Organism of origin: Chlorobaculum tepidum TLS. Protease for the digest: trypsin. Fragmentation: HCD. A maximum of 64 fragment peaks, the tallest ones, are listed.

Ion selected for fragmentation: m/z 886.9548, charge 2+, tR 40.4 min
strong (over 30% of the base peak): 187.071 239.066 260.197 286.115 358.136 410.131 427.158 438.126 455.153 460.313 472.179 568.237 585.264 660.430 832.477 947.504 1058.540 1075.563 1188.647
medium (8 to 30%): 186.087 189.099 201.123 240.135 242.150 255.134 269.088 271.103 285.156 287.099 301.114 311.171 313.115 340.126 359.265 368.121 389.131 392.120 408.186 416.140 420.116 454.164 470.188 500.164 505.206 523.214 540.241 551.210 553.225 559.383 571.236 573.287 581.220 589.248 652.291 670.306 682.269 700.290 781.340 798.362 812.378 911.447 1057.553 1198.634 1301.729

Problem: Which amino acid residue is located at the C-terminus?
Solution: The residue is lysine (K).

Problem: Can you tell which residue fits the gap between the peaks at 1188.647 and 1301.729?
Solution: Observed difference: 113.082. Matching residue: leucine or isoleucine (L/I). Residue mass: 113.084.

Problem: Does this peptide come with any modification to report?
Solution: No, there is none to report.

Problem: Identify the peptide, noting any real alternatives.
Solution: DANGNILQDGDTVTVIK
Probability correct: 0.99

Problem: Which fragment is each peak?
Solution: 186.087 is internal-AN; 187.071 is b2; 201.123 is internal-TV; 242.150 is internal-LQ; 260.197 is y2; 285.156 is internal-GNI; 286.115 is internal-NGN; 301.114 is b3; 340.126 is b4-H2O; 358.136 is b4; 359.265 is y3; 389.131 is internal-DGDT; 416.140 is internal-QDGD; 454.164 is b5-H2O; 455.153 is b5-NH3; 460.313 is y4; 472.179 is b5; 559.383 is y5; 568.237 is b6-NH3; 585.264 is b6; 660.430 is y6; 832.477 is y8; 947.504 is y9; 1057.553 is y10-H2O; 1058.540 is y10-NH3; 1075.563 is y10; 1188.647 is y11; 1301.729 is y12

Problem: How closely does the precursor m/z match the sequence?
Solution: The calculated m/z is 886.9549, so the error is -0.1 ppm.

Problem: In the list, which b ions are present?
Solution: b2, b3, b4, b5 and b6.

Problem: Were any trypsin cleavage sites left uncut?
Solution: None.

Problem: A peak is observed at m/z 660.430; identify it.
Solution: m/z 660.430 is assigned as y6, that is, the last 6 residues (TVTVIK), charge 1+.